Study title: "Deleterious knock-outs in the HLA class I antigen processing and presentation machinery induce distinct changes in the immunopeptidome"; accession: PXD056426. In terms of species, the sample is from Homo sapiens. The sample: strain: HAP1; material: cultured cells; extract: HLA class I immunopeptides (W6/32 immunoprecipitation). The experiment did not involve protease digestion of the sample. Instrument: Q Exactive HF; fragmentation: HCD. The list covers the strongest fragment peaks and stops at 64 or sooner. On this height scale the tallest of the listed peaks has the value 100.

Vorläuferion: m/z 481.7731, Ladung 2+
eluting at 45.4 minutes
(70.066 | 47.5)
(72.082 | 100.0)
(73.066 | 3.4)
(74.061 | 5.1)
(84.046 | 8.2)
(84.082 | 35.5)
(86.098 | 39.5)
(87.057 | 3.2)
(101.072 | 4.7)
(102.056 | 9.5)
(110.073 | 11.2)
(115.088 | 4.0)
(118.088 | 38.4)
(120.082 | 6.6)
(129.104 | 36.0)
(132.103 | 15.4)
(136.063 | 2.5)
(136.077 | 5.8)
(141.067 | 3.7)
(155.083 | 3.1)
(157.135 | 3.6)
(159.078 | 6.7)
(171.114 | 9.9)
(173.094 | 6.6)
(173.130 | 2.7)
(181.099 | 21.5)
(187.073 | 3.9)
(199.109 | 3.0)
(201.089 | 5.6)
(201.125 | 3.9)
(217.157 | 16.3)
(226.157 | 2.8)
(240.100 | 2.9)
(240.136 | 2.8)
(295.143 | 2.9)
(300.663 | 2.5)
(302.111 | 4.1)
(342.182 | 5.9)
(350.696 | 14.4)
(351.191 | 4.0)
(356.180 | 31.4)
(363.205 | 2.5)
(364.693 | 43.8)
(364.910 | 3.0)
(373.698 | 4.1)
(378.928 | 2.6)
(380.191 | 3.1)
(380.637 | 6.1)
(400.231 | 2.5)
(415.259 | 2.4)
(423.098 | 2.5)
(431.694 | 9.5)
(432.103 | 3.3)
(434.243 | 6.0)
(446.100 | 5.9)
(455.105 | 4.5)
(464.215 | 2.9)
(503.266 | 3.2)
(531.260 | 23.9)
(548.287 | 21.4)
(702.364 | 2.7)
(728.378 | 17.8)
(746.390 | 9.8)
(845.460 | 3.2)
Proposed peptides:
  KAYANPTVV (99%)
Mods: none | Mass error: +8.7 ppm | Explained intensity: 59% | Backbone bonds with an ion: 5 of 8 | Source protein: F-box only protein 11 (FBXO11, Q86XK2) | Precursor neutral mass: 961.532 Da | Order not shown by the fragments: K1-Y3, P6-T7
Annotated peaks: 118.088 is y1; 217.157 is y2; 415.259 is y4; 363.205 is b3; 434.243 is b4; 548.287 is b5; 746.390 is b7; 373.698 is b7++; 845.460 is b8; 531.260 is b5-NH3; 728.378 is b7-H2O; 364.693 is b7-H2O++; 171.114 is int(PT-CO); 173.130 is int(TV-CO); 181.099 is int(PT-H2O); 199.109 is int(PT); 201.125 is int(TV); 70.066 is imm. P; 72.082 is imm. V; 74.061 is imm. T; 84.082 is imm. K-NH3; 87.057 is imm. N; 136.077 is imm. Y